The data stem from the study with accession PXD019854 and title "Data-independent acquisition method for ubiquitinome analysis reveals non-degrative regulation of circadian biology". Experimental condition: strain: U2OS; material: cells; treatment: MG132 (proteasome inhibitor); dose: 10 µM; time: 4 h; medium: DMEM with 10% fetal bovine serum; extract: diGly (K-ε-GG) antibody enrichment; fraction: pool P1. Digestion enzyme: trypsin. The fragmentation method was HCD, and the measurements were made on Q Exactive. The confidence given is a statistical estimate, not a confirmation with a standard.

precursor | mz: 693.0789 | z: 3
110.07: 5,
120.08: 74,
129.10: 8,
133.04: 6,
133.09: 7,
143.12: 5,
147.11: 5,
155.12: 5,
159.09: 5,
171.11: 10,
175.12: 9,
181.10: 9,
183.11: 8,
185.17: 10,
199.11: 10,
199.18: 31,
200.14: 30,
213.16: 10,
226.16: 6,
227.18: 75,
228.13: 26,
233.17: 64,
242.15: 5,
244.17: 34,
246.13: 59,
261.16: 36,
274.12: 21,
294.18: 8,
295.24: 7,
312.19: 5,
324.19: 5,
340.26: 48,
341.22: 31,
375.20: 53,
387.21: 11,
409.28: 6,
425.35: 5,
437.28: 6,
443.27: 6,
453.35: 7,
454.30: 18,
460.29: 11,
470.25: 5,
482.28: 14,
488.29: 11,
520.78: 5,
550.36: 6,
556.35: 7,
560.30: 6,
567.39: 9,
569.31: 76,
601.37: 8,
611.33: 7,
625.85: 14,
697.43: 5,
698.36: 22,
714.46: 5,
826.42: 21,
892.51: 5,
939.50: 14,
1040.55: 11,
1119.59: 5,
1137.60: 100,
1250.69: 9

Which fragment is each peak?
175.12: y1; 482.28: y4; 611.33: y5; 698.36: y6; 826.42: y7; 939.50: y8; 470.25: y8++; 1040.55: y9; 520.78: y9++; 1137.60: y10; 569.31: y10++; 1250.69: y11; 625.85: y11++; 261.16: b2; 375.20: b3; 488.29: b4; 601.37: b5; 714.46: b6; 1119.59: y10-H2O; 560.30: y10-H2O++; 697.43: b6-NH3; 233.17: a2; 460.29: a4; 171.11: int(PT-CO); 181.10: int(PT-H2O); 199.11: int(PT); 199.18: int(IL-CO); 200.14: int(LN-CO); 227.18: int(IL); 228.13: int(LN); 242.15: int(LQ); 294.18: int(IPT-H2O); 312.19: int(IPT); 340.26: int(ILL); 341.22: int(LNI); 453.35: int(ILLL); 454.30: int(LNIL); 110.07: imm. H; 120.08: imm. F

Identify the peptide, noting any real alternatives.
FLNILLLIPTLQSEGHIR (prob. 99%)